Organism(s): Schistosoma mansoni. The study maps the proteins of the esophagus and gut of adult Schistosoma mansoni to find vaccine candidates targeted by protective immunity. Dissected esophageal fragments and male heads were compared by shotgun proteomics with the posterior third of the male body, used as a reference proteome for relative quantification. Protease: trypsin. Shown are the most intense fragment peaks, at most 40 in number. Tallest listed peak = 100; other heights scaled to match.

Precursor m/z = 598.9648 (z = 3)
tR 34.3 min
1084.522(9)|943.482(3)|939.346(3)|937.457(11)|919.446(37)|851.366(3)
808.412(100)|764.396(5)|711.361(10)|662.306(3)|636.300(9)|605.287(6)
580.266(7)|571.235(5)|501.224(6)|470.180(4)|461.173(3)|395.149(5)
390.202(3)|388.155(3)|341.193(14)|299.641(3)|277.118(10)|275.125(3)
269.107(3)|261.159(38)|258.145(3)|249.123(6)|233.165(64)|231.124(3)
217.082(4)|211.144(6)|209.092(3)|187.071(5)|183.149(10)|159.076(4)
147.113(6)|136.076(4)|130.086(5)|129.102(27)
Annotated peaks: 147.113: y1 +K; 636.300: y5; 764.396: y6 +K; 217.082: b2 +ES; 129.102: y1-H2O; 130.086: y1-NH3; 258.145: y2-NH3; 571.235: b5-H2O
Best hit: ESDKEIESLKTEMQK (confidence 0.90)
Modified residues: none
Chemical formula: C74H127N19O30S
Theoretical neutral mass: 1793.8717 Da
Intensity explained: 14%
Cleavages seen: 4 of 14
From protein: GrpE protein homolog (A0A3Q0KGT2)
Organism: Schistosoma mansoni
Measured neutral mass: 1793.873 Da